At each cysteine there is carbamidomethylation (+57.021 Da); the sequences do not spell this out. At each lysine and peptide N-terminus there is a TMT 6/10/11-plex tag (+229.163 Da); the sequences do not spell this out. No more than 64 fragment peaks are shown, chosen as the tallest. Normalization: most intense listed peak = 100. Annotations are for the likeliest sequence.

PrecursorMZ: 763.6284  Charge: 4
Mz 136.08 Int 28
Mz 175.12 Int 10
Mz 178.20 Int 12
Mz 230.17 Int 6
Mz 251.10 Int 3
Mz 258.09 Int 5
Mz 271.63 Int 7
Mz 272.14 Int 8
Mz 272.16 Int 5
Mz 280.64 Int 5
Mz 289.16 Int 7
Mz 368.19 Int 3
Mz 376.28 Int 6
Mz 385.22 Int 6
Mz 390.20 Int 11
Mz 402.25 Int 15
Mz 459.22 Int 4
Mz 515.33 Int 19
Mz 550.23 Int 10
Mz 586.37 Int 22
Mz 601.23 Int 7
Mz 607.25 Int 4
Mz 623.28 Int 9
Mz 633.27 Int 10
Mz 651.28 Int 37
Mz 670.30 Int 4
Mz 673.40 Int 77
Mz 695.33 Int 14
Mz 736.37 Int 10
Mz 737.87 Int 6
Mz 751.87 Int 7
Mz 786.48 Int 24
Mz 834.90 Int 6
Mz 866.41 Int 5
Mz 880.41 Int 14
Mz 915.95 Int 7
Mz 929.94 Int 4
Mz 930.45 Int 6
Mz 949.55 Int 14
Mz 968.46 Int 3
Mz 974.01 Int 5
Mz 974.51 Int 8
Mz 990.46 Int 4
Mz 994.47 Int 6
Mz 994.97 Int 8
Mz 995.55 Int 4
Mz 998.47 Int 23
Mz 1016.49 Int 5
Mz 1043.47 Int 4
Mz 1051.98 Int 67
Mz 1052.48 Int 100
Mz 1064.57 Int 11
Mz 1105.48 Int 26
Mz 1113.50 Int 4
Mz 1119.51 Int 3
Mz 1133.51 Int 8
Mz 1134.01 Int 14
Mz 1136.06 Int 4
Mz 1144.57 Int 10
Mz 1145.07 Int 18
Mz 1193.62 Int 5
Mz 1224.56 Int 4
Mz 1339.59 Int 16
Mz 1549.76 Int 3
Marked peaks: 175.12 is y1 +R | 289.16 is y2 +N | 402.25 is y3 +L | 515.33 is y4 +I | 586.37 is y5 +A | 673.40 is y6 +S | 786.48 is y7 +L | 949.55 is y8 +Y | 1064.57 is y9 +D | 1193.62 is y10 +E | 1549.76 is y13 +PCV | 974.01 is y16^2 +QRL | 1144.57 is y19^2 +PED | 390.20 is b1 +C | 550.23 is b2 +C | 651.28 is b3 +T | 990.46 is b6 +LPE | 1105.48 is b7 +D | 695.33 is b9^2 +QR | 751.87 is b10^2 +L | 880.41 is b12^2 +PC | 929.94 is b13^2 +V | 994.47 is b14^2 +E | 1051.98 is b15^2 +D | 1133.51 is b16^2 +Y | 272.14 is y2-17 | 385.22 is y3-17 | 1136.06 is y19-17^2 | 633.27 is b3-18 | 1043.47 is b15-17^2 | 1224.56 is b18-18^2 | 623.28 is a3 | 258.09 is int(PC) | 272.16 is int(LSA) | 601.23 is int(PCVED) | 136.08 is Y immonium | 230.17 is whole tag | 930.45 is b13^2 isotope | 974.51 is y16^2 isotope | 994.97 is b14^2 isotope | 1052.48 is b15^2 isotope | 1134.01 is b16^2 isotope | 1145.07 is y19^2 isotope
Leading candidate: CCTLPEDQRLPCVEDYLSAILNR
How sure: almost certain, 99%
Error: +0.6 ppm
Explained intensity: 83%
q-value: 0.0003
Source protein: Albumin (Alb, P07724)
Location: 461-483
Taxon: Mus musculus
Observed mass: 3050.484 Da
Order not fixed by the main ion series: P5-E6, Q8-R9, P11-C12

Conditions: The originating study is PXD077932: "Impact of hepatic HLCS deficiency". The analysed material came from Mus musculus. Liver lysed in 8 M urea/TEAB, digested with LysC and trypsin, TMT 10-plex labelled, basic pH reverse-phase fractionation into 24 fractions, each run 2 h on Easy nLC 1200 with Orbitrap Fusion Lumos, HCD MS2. Recorded for this sample: run type: fraction series; material: liver; genotype: Hlcs floxed; time: 24 h fasted; tmt mix: eGFP-injected control and iCre-injected Hlcs liver knockout; fraction: 8. Proteolysis was carried out with trypsin. MS2 spectra: HCD, acquired on Orbitrap Fusion Lumos.